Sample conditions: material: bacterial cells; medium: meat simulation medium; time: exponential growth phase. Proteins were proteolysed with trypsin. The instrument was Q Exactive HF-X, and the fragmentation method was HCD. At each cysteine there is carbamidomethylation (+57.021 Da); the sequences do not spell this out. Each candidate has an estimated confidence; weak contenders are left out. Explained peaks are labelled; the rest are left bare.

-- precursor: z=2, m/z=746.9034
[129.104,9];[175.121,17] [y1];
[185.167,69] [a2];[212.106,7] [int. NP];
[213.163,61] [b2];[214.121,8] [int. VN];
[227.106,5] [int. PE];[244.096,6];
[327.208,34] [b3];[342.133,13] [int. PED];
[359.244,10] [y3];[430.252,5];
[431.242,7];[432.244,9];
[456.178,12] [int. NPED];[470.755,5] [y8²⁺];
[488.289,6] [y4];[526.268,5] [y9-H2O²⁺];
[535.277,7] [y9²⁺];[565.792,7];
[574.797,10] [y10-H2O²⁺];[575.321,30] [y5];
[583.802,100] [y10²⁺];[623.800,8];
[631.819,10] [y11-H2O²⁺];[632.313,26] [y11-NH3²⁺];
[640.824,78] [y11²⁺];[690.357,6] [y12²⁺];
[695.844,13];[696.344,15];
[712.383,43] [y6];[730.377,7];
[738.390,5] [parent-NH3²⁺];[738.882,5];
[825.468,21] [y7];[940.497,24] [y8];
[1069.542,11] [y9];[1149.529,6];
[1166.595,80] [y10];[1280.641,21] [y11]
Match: LVNPEDIHSEAIR [99%]
Modifications: none; Formula: C64H105N19O22; Mass error: +16.1 ppm; Matched intensity: 88%; Bond coverage: 11 of 12; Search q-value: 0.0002; Protein match: ATP-dependent protease ATPase subunit HslU (hslU, A0AAW9K418); Position in protein: 262-274; Species: Carnobacterium maltaromaticum; Precursor neutral mass: 1491.792 Da; Residues the ladder does not order: A11-I12